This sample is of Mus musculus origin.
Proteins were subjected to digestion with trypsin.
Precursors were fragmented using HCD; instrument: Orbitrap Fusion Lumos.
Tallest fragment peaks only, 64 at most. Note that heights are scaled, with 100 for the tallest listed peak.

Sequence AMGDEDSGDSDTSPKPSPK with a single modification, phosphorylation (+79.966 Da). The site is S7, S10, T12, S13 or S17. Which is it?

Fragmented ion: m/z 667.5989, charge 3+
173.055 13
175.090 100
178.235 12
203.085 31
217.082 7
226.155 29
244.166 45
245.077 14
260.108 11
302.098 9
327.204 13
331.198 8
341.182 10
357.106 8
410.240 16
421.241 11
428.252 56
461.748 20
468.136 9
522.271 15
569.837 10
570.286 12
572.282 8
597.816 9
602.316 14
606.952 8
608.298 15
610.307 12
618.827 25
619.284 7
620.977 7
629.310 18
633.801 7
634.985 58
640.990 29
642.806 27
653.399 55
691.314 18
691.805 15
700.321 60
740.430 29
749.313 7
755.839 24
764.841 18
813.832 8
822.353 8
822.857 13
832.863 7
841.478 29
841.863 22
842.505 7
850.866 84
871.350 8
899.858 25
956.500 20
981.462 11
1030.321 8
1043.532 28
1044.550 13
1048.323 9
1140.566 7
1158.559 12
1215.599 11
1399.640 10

S7 is the modified position, so the peptide reads AMGDEDS(+79.97)GDSDTSPKPSPK. The signal assigned to y10++ at 522.271, y12++ at 608.298 and y10 at 1043.532 is compatible with S7 and not with S10. The ions y8 at 841.478, y9 at 956.500 and y10 at 1043.532 fit S7 and not T12. It is S7, and not S13, that fits y7 at 740.430, y8 at 841.478 and y10 at 1043.532.

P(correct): 0.99
Matched peaks:
| m/z | ion |
|---|---|
| 244.166 | y2 |
| 331.198 | y3 |
| 428.252 | y4 |
| 653.399 | y6 |
| 327.204 | y6++ |
| 740.430 | y7 |
| 841.478 | y8 |
| 421.241 | y8++ |
| 956.500 | y9 |
| 1043.532 | y10 |
| 522.271 | y10++ |
| 1158.559 | y11 |
| 1215.599 | y12 |
| 608.298 | y12++ |
| 691.805 | y13++ |
| 749.313 | y14++ |
| 813.832 | y15++ |
| 871.350 | y16++ |
| 899.858 | y17++ |
| 203.085 | b2 |
| 260.108 | b3 |
| 226.155 | y2-H2O |
| 410.240 | y4-H2O |
| 1140.566 | y11-H2O |
| 642.806 | y13-H3PO4++ |
| 1399.640 | y14-H3PO4 |
| 700.321 | y14-H3PO4++ |
| 764.841 | y15-H3PO4++ |
| 822.353 | y16-H3PO4++ |
| 850.866 | y17-H3PO4++ |
| 175.090 | a2 |
| 173.055 | internal GD |
| 217.082 | internal DT |
| 245.077 | internal DE |
| 302.098 | internal GDE |
| 822.857 | y16-H3PO4++ M+1 |